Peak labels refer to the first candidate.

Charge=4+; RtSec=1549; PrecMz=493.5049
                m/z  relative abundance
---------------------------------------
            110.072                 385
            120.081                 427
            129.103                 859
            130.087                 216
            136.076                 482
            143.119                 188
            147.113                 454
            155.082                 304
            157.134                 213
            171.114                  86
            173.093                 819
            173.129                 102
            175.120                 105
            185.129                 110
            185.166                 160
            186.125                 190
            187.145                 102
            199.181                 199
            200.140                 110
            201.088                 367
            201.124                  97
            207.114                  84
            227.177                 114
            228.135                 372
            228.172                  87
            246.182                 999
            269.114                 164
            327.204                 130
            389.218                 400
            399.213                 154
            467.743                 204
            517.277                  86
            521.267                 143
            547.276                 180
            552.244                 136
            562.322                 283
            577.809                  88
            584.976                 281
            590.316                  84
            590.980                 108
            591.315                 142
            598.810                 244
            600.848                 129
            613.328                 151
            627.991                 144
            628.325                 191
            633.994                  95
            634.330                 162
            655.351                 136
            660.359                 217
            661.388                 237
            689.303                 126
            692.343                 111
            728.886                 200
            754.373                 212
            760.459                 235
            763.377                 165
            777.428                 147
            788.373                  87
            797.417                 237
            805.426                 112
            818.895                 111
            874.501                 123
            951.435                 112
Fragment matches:
* 110.072 = immonium H
* 120.081 = immonium F
* 129.103 = y1-H2O
* 130.087 = y1-NH3
* 136.076 = immonium Y
* 143.119 = int. LG-CO
* 147.113 = y1
* 171.114 = int. LG
* 173.093 = a2
* 186.125 = int. GK
* 201.088 = b2
* 228.172 = y2-H2O
* 246.182 = y2
* 399.213 = y7^2
* 467.743 = y8^2
* 517.277 = y9^2
* 547.276 = y5
* 590.980 = y15^3
* 591.315 = y15^3 13C
* 598.810 = y10^2
* 633.994 = y16^3
* 634.330 = y16^3 13C
* 655.351 = y11^2
* 660.359 = y6
* 728.886 = y12^2
* 797.417 = y7
Sequence: AEEGKFLYVHHLGEDVK
Confidence in the match: 0.99
Precursor mass error: +0.4 ppm
Explained intensity: 56%
Bonds covered: 12 of 16

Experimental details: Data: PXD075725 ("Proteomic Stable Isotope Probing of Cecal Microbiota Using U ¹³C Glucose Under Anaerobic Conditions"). Experimental condition: organism: mouse cecal microbiota; treatment: 100% U-13C glucose labelling; medium: deoxygenated M9 medium with 0.3 g/L sodium thioglycolate; setting: anaerobic incubation. Proteolytic enzyme: trypsin. Spectra were acquired by HCD fragmentation; the instrument was Orbitrap Fusion Lumos.